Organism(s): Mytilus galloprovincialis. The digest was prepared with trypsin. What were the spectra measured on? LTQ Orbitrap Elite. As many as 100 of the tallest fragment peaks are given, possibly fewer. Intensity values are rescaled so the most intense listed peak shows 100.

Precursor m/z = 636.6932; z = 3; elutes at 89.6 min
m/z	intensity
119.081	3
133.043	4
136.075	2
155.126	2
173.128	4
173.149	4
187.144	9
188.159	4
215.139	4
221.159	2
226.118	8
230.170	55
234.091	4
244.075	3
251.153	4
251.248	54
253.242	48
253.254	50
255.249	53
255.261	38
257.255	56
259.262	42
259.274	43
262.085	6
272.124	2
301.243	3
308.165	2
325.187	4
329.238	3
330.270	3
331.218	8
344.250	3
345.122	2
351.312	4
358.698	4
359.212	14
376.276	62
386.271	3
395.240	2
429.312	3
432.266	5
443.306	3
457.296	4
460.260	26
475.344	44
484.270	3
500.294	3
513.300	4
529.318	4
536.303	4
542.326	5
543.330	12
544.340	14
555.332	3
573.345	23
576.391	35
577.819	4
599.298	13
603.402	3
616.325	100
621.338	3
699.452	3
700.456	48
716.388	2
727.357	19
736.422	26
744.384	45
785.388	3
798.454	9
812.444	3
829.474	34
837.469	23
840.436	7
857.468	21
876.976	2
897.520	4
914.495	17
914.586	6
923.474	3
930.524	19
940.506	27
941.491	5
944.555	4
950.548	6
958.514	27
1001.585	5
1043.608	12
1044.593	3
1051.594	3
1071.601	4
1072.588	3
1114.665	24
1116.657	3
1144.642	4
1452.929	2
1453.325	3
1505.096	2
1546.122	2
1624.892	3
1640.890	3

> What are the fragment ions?
y1 (376.28), y2 (475.34), y3 (576.39), y4 (736.42), y5 (837.47), y6 (950.55), y7 (1051.59), b1 (386.27), b2²⁺ (251.15), b3 (616.33), b4 (744.38), b5 (857.47), b6 (958.51), b7 (1071.60), b7²⁺ (536.30), b2-NH3 (484.27), b3-NH3 (599.30), b4-NH3 (727.36), b5-NH3 (840.44), b6-H2O (940.51), b6-NH3 (941.49), b8-H2O²⁺ (577.82), a4 (716.39), a5 (829.47), a6 (930.52), a7 (1043.61), imm. C(cam) (133.04), tag ion (230.17)

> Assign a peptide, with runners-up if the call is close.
{"[+229.1629]-RN[+0.9840]DQITLTC[+57.0215]TVK[+229.1629]": "very strong"}

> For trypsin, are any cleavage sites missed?
The missed-cleavage count is 1, with no cut after R1.

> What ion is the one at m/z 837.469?
It is y5 at m/z 837.469: the last 5 residues (TCTVK), charge 1+.

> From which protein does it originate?
Ig-like domain-containing protein (MGAL_10B075943, A0A8B6EV46), residues 45 to 56.